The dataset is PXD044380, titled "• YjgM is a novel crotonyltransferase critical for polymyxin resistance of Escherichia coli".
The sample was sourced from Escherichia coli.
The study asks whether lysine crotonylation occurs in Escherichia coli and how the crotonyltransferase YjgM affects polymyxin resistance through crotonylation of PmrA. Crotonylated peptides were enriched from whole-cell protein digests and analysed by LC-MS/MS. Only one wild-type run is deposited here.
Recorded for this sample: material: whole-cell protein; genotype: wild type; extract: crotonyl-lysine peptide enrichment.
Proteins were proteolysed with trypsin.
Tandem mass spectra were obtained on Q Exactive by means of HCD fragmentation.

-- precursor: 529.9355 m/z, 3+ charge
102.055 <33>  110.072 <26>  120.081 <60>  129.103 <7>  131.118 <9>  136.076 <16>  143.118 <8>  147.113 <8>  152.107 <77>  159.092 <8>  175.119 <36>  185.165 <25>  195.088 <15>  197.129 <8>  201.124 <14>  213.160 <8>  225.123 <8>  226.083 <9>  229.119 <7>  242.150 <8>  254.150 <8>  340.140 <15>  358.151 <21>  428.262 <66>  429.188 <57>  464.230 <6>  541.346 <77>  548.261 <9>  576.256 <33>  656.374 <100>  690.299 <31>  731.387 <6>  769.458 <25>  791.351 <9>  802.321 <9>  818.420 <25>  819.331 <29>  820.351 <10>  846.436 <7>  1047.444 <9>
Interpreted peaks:
m/z 175.12: y1+
m/z 428.26: y3+
m/z 541.35: y4+
m/z 656.37: y5+
m/z 769.46: y6+
m/z 195.09: b2+
m/z 358.15: b3+
m/z 429.19: b4+
m/z 576.26: b5+
m/z 690.30: b6+
m/z 1047.44: b9+
m/z 340.14: b3-H2O+
m/z 802.32: b7-NH3+
m/z 548.26: a5+
m/z 201.12: int LD-CO
m/z 229.12: int LD
m/z 254.15: int GK[+68.0262]
m/z 102.06: imm(E)
m/z 110.07: imm(H)
m/z 120.08: imm(F)
m/z 136.08: imm(Y)
Top candidate: HGYAFNELDLGK[+68.0262]R [99%]
Modifications: crotonylation on K12 | Formula: C72H106N20O21 | Calculated monoisotopic mass: 1586.7841 Da | Precursor error: +0.3 ppm | Matched intensity: 71% | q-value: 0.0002 | Protein match: Macrodomain Ori protein (maoP, P0ADN4) | Residues: 38-50